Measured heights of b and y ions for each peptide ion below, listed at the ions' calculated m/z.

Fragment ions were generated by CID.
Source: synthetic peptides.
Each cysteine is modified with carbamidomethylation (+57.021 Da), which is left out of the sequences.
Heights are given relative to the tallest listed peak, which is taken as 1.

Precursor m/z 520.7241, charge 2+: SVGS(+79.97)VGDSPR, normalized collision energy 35
175.119/0.17 [y1]
187.108/0.28 [b2]
244.129/0.09 [b3]
272.172/0.36 [y2]
315.664/0.09 [y6++]
359.204/0.41 [y3]
399.163/0.06 [y7++]
411.128/0.07 [b4]
427.674/0.99 [y8++]
474.231/0.21 [y4]
477.208/0.25 [y9++]
510.196/0.09 [b5]
531.252/1.00 [y5]
567.217/0.05 [b6]
630.321/0.18 [y6]
682.244/0.18 [b7]
769.276/0.10 [b8]
797.319/0.10 [y7]
854.340/0.96 [y8]
866.329/0.05 [b9]

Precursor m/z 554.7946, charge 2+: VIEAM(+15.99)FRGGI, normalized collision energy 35
189.123/0.01 [y2]
213.160/0.28 [b2]
246.145/0.05 [y3]
342.202/0.14 [b3]
348.679/0.03 [y6++]
402.246/0.17 [y4]
413.239/0.08 [b4]
432.226/0.05 [b7++]
448.718/0.25 [y8++]
460.737/0.04 [b8++]
489.247/0.55 [b9++]
505.260/0.17 [y9++]
549.314/0.20 [y5]
696.350/0.20 [y6]
707.343/0.05 [b6]
767.387/0.44 [y7]
863.444/0.14 [b7]
896.429/1.00 [y8]
920.466/0.03 [b8]
977.487/0.09 [b9]
1009.514/0.01 [y9]

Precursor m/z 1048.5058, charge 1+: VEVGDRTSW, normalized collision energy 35
500.235/0.02 [b5]
549.278/0.51 [y4]
656.336/0.16 [b6]
664.305/0.02 [y5]
721.326/0.03 [y6]
757.384/0.05 [b7]
820.395/1.00 [y7]
844.416/0.09 [b8]

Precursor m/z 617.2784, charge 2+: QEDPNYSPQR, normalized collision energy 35
258.108/0.06 [b2]
373.135/0.06 [b3]
400.230/0.45 [y3]
431.214/0.23 [y7++]
470.188/0.04 [b4]
487.262/1.00 [y4]
488.728/0.23 [y8++]
584.231/0.02 [b5]
650.326/0.06 [y5]
747.294/0.15 [b6]
764.369/0.04 [y6]
834.326/0.04 [b7]
861.421/0.21 [y7]
976.448/0.13 [y8]

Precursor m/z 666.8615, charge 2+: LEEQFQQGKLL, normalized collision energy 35
243.134/0.09 [b2]
245.186/0.17 [y2]
372.177/0.06 [b3]
373.281/0.06 [y3]
430.302/0.19 [y4]
500.235/0.12 [b4]
544.772/0.27 [b9++]
545.798/0.15 [y9++]
558.361/0.14 [y5]
601.314/1.00 [b10++]
610.320/0.03 [y10++]
647.304/0.14 [b5]
686.420/0.07 [y6]
775.362/0.18 [b6]
833.488/0.11 [y7]
903.421/0.18 [b7]
960.442/0.09 [b8]
961.547/0.09 [y8]
1088.537/0.42 [b9]
1090.589/0.12 [y9]
1201.621/0.04 [b10]

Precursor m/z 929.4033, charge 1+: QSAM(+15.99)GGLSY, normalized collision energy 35
382.197/0.06 [y3]
434.170/0.17 [b4]
439.219/0.06 [y4]
491.192/0.03 [b5]
496.240/0.17 [y5]
548.213/0.06 [b6]
643.276/1.00 [y6]
661.297/0.78 [b7]
714.313/0.61 [y7]
748.329/0.89 [b8]
801.345/0.08 [y8]

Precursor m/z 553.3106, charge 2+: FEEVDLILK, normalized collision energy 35
260.197/0.03 [y2]
277.118/0.31 [b2]
373.281/0.03 [y3]
406.161/0.10 [b3]
486.365/0.04 [y4]
505.229/0.05 [b4]
601.392/0.15 [y5]
620.256/0.02 [b5]
700.460/0.22 [y6]
733.340/0.01 [b6]
829.503/1.00 [y7]
846.424/0.04 [b7]
958.546/0.06 [y8]
959.508/0.05 [b8]